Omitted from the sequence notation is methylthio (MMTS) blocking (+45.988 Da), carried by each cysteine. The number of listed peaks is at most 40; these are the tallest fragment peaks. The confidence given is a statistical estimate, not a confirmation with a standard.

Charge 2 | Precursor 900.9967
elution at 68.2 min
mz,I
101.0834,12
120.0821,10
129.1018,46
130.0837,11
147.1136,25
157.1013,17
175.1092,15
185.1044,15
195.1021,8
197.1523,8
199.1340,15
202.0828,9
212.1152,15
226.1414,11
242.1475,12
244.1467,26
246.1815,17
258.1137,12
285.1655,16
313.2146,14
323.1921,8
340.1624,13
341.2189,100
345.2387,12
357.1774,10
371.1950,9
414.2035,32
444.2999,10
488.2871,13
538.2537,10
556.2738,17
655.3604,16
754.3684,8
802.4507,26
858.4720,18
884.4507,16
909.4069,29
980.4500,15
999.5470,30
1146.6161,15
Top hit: KAIQDVFPNQSEVVVK, probability 90%
Calculated monoisotopic mass: 1799.9781 Da; Error: +0.4 ppm; Bonds covered: 4 of 15; Observed mass: 1799.979 Da; Order taken from the database: K1-V6, P8-V14
Labelled peaks: 129.1018 [y1-18], 999.5470 [y9], 802.4507 [b7], 147.1136 [y1], 246.1815 [y2], 1146.6161 [y10], 120.0821 [F immonium]

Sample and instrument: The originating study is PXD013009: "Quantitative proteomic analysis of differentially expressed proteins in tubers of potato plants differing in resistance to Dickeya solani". Sample: Solanum tuberosum. For digestion, trypsin was used. Data were collected on Q Exactive.